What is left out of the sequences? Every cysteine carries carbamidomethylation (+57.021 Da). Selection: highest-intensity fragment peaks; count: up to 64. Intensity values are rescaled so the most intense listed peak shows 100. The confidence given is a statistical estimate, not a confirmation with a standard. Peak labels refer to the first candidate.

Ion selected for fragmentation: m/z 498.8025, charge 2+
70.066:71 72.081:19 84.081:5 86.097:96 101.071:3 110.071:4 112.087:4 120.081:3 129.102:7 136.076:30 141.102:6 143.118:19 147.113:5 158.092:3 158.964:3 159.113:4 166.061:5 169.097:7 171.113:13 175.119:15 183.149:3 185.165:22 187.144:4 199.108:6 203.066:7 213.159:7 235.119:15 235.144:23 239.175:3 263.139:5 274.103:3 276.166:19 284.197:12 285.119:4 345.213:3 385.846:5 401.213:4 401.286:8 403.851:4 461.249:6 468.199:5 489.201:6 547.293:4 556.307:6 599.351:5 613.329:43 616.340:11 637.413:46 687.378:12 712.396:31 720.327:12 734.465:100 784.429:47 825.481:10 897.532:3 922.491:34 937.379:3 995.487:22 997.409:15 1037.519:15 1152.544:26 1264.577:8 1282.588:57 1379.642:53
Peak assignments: 175.119 -> y1; 401.286 -> y3; 637.413 -> y5; 734.465 -> y6; 897.532 -> y7; 263.139 -> b2; 158.092 -> y1-NH3; 235.144 -> a2; 70.066 -> imm. P; 72.081 -> imm. V; 86.097 -> imm. L/I; 110.071 -> imm. H; 112.087 -> imm. R-NH3; 136.076 -> imm. Y
Best match: VYPHVILR
Est. probability: 98%
Modifications: none
Formula: C48H77N13O10
Calculated monoisotopic mass: 995.5916 Da
Backbone bonds with an ion: 5 of 7
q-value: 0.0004
Order taken from the database: H4-V5

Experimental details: The sample is from Nitrososphaera viennensis EN76. Sample details: strain: EN76; material: membrane fraction; medium: freshwater medium with ammonium chloride and pyruvate; setting: continuous bioreactor culture; extract: n-dodecyl-beta-D-maltoside solubilised membrane proteins, gel bands. The peptides result from digestion with trypsin. Measurements were performed with Q Exactive HF as the instrument. Where isotope peaks gave a fragment's charge, it was converted to its singly charged m/z.